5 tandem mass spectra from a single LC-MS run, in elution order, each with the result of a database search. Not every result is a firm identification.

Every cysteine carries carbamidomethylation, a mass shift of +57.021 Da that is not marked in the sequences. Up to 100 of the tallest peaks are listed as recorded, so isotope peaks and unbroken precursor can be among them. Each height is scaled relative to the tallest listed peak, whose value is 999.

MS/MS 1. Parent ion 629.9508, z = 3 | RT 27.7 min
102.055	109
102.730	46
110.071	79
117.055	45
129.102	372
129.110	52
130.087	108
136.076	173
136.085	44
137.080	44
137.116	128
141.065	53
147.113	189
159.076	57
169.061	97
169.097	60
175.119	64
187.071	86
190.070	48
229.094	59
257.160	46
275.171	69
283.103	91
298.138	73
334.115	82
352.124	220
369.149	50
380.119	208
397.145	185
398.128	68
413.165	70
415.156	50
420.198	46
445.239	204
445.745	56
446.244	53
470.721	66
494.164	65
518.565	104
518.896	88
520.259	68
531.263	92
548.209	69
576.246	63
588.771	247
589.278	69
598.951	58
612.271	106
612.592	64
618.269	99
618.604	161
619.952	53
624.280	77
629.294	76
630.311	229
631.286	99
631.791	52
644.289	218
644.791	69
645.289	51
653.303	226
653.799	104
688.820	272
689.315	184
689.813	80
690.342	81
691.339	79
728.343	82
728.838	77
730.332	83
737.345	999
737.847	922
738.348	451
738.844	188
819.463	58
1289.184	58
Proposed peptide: EGNNPAEN[+0.9840]GDAKTDQAQK
Posterior probability: 0.99
Modifications: deamidation on N8 | Precursor mass error: +3.4 ppm
Explained peaks: y14^2+ (737.345); y14^2+ isotope (737.847); y14^2+ 2nd isotope (738.348); y1-18 (129.102); y13^2+ (688.820); y11^2+ (588.771); y12^2+ (653.303); y12-18^2+ (644.289); y8^2+ (445.239); y1 (147.113); y14^2+ 3rd isotope (738.844); b4-18 (397.145); y13^2+ isotope (689.315); a1 (102.055); y1-17 (130.087); y12^2+ isotope (653.799); b2-18 (169.061); y10^2+ (531.263); b3-18 (283.103); b2 (187.071); y14-18^2+ (728.343); y6 (690.342); y13^2+ 2nd isotope (689.813); prec-17^3+ (624.280); y14-18^2+ isotope (728.838); internal-PAE (298.138); internal-PAEN[+0.9840] (413.165); y12-18^2+ isotope (644.791); y2 (275.171); b4-17 (398.128); internal-PA (169.097); internal-NN (229.094); a2 (159.076); y8^2+ isotope (445.745); y8^2+ 2nd isotope (446.244); y12-18^2+ 2nd isotope (645.289); b4 (415.156); y2-18 (257.160)

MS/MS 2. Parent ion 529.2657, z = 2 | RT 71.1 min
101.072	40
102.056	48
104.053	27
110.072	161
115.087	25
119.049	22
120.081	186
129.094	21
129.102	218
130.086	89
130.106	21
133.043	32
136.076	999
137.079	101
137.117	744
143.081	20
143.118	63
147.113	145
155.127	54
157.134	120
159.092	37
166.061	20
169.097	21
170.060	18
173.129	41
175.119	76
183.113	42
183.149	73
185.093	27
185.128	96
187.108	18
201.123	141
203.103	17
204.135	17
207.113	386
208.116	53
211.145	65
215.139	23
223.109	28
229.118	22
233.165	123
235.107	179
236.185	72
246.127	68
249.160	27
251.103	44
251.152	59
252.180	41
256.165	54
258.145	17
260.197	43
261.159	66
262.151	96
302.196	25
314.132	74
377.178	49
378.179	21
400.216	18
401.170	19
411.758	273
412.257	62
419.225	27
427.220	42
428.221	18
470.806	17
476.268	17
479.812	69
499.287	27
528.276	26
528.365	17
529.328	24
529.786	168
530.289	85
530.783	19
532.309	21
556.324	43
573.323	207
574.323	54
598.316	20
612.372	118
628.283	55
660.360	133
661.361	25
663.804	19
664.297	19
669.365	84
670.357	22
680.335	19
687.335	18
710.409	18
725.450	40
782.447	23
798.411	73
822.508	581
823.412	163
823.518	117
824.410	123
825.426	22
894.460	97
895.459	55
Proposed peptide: YAYSPSEIK
Posterior probability: 0.99
Modifications: none | Precursor mass error: +3.8 ppm
Explained peaks: Y immonium (136.076); a2 (207.113); y1-18 (129.102); y5 (573.323); b2 (235.107); y7 (823.412); y1 (147.113); y6 (660.360); y7 isotope (824.410); Y immonium isotope (137.079); y8 (894.460); y1-17 (130.086); internal-PSE (314.132); y8 isotope (895.459); y5 isotope (574.323); a2 isotope (208.116); E immonium (102.056); y2 (260.197); internal-PSEI (427.220); y6 isotope (661.361); y1-18 isotope (130.106); internal-PSEI isotope (428.221); y4 (476.268)

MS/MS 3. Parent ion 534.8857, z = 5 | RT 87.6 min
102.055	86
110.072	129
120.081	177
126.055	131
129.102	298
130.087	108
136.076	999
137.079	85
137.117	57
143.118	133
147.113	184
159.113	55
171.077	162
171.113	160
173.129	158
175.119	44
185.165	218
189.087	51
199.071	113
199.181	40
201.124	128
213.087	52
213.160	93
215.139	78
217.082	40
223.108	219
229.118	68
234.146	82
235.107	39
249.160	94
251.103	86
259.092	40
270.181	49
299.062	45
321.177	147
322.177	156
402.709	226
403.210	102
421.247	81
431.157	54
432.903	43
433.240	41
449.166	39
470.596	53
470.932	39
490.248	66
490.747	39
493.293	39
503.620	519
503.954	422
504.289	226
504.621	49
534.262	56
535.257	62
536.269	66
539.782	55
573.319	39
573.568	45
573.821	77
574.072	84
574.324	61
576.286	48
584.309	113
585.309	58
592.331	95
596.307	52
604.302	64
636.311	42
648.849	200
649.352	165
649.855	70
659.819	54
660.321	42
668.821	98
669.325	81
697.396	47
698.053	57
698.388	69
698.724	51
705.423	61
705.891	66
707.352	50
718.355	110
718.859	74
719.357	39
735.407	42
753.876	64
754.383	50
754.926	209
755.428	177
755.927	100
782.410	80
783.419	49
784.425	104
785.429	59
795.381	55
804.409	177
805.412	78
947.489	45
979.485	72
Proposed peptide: [+43.0058]-ESYSVYVYKVLKQVHPDTGISSK
Posterior probability: 0.70
Could also be: ESYSVYVYK[+43.0058]VLKQVHPDTGISSK (0.30)
Explained peaks, taking the likeliest candidate: Y immonium (136.076); y14^3+ (503.620); y14^3+ isotope (503.954); y1-18 (129.102); y8^2+ (402.709); y14^3+ 2nd isotope (504.289); y14^2+ (754.926); y12^2+ (648.849); y1 (147.113); y14^2+ isotope (755.428); y8 (804.409); y12^2+ isotope (649.352); y3 (321.177); H immonium (110.072); y1-17 (130.087); y8^2+ isotope (403.210); y14^2+ 2nd isotope (755.927); y6 (592.331); E immonium (102.055); Y immonium isotope (137.079); y2 (234.146); y8 isotope (805.412); y12^2+ 2nd isotope (649.855); y13^3+ (470.596); y7 (707.352); y14^3+ 3rd isotope (504.621); y11-17^2+ (576.286); y12^3+ (432.903); y12^3+ isotope (433.240); y13^3+ isotope (470.932)

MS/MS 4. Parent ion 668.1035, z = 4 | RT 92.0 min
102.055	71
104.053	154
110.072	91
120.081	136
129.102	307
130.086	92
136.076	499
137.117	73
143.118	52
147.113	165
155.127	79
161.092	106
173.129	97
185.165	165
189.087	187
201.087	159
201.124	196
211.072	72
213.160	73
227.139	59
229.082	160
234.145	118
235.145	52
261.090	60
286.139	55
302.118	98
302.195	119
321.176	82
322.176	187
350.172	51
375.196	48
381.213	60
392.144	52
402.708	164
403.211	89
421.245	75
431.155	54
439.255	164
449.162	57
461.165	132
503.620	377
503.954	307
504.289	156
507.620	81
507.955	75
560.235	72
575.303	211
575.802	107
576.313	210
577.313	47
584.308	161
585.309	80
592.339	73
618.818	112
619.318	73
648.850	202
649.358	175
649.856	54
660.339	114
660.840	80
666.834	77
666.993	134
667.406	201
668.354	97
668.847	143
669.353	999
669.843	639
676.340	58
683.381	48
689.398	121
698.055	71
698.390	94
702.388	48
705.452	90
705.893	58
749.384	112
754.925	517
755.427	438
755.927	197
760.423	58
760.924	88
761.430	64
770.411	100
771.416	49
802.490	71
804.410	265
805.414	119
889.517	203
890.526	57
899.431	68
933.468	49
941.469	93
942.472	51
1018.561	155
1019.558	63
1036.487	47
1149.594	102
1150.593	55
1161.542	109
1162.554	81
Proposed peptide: [+42.0106]-ESYSVYVYKVLKQVHPDTGISSK
Posterior probability: 0.85
Modifications: acetylation on the N-terminus | Precursor mass error: +3.8 ppm
Explained peaks: y14^2+ (754.925); Y immonium (136.076); y14^2+ isotope (755.427); y14^3+ (503.620); y1-18 (129.102); y14^3+ isotope (503.954); y8 (804.410); y6-17 (575.303); y12^2+ (648.850); y14^2+ 2nd isotope (755.927); y1 (147.113); y8^2+ (402.708); y14^3+ 2nd isotope (504.289); y8 isotope (805.414); y2 (234.145); b9 (1161.542); y3^2+ (161.092); y9 (941.469); y1-17 (130.086); H immonium (110.072); y8^2+ isotope (403.211); y3 (321.176); b9 isotope (1162.554); E immonium (102.055); y9 isotope (942.472); internal-YSV (350.172)

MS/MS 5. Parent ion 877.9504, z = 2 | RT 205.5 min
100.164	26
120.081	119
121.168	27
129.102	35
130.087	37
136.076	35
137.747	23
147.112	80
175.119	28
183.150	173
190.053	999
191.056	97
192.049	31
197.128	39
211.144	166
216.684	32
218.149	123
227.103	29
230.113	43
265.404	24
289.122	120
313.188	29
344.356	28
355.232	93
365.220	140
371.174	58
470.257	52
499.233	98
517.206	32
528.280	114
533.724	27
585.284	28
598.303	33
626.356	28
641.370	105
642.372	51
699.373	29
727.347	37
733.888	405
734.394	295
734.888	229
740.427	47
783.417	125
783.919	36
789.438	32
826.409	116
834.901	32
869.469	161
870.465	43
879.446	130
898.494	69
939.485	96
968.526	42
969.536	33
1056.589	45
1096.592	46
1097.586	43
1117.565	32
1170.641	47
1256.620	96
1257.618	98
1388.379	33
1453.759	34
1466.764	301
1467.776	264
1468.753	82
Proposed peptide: [+42.0106]-M[+15.9949]VPLCQVEVLYFAK
Posterior probability: 0.99
Modifications: acetylation on the N-terminus and oxidation on M1 | Precursor mass error: +4.5 ppm
Explained peaks: b1 (190.053); y12^2+ (733.888); y12 (1466.764); y12^2+ isotope (734.394); y12 isotope (1467.776); internal-PL-28 (183.150); internal-PL (211.144); y7 (869.469); y3 (365.220); y13^2+ (783.417); y2 (218.149); b2 (289.122); F immonium (120.081); y4 (528.280); y5 (641.370); y10 isotope (1257.618); internal-PLCQ (499.233); b1 isotope (191.056); y10 (1256.620); y1 (147.112); internal-PLC (371.174); y5 isotope (642.372); y6 (740.427); y9 (1096.592); y9 isotope (1097.586); y7 isotope (870.465); y8 (968.526); internal-VP (197.128); internal-PLCQVE (727.347); y1-17 (130.087); y13^2+ isotope (783.919); Y immonium (136.076); y1-18 (129.102); internal-PLCQV (598.303); y8 isotope (969.536); internal-CQVE (517.206)

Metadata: Sample from Homo sapiens. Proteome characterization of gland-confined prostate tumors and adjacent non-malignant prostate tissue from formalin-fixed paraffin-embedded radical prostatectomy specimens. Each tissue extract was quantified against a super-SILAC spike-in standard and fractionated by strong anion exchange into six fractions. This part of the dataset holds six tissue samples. Conditions of this sample: material: FFPE prostate tissue; extract: whole cell protein extract; method: super-SILAC spike-in, SAX fractionation, Q Exactive. Proteins were subjected to digestion with trypsin. Fragmentation technique: HCD.